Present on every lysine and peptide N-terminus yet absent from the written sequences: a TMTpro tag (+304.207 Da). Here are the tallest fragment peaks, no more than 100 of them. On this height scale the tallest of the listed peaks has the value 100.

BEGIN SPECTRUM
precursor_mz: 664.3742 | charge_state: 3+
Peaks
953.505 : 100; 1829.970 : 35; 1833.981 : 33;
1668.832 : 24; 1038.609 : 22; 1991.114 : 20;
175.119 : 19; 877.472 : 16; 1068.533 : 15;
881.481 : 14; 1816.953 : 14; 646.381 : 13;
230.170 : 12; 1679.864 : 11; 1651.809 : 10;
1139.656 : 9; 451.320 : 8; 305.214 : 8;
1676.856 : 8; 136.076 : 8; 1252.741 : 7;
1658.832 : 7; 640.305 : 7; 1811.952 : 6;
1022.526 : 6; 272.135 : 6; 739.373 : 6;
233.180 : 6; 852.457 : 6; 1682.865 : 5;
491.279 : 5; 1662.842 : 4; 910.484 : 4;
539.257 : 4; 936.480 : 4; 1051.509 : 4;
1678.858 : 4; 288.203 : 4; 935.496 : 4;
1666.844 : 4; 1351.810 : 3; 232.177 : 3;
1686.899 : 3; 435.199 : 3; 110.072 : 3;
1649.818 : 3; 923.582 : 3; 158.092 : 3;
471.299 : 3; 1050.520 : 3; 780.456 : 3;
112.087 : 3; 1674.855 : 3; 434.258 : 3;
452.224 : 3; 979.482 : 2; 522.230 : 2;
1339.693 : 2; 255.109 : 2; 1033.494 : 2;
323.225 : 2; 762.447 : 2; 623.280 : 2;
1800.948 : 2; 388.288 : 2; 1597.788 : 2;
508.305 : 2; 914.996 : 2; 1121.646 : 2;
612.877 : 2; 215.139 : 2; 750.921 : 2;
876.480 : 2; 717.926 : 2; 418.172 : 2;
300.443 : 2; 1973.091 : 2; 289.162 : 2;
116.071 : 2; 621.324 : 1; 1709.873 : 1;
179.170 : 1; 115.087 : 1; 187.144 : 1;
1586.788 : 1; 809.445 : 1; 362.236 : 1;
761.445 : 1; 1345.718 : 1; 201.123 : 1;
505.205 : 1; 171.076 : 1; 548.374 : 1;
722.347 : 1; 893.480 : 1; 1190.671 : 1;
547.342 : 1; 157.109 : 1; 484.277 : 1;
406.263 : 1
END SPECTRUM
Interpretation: GEKN[+0.9840]TIVTSYNR (confidence 99%)
Mods: deamidation on N4
Formula: C74[13C]14H145N19[15N]4O28
Explained intensity: 48%
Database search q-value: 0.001
From protein: Aconitate hydratase, mitochondrial (ACO2, Q99798)
Location: 463-474
Species: Homo sapiens
Marked peaks:
- 175.119: y1
- 289.162: y2
- 452.224: y3
- 539.257: y4
- 640.305: y5
- 739.373: y6
- 852.457: y7
- 953.505: y8
- 1068.533: y9
- 750.921: y10++
- 362.236: b1
- 491.279: b2
- 923.582: b3
- 1038.609: b4
- 1139.656: b5
- 1252.741: b6
- 1351.810: b7
- 157.109: y1-H2O
- 158.092: y1-NH3
- 272.135: y2-NH3
- 435.199: y3-NH3
- 522.230: y4-NH3
- 623.280: y5-NH3
- 722.347: y6-NH3
- 935.496: y8-H2O
- 936.480: y8-NH3
- 1050.520: y9-H2O
- 1051.509: y9-NH3
- 1121.646: b5-H2O
- 717.926: b8-H2O++
- 761.445: b9-H2O++
- 1991.114: prec
- 187.144: int TI-CO
- 201.123: int VT
- 215.139: int TI
- 112.087: imm(R-NH3)
- 136.076: imm(Y)
- 305.214: tag ion

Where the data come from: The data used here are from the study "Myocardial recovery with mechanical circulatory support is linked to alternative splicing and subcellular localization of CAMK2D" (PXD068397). This one is from Homo sapiens. The proteins underwent trypsin digestion. Spectra from Q Exactive HF-X. Note that fragments of known charge are reported as if singly charged.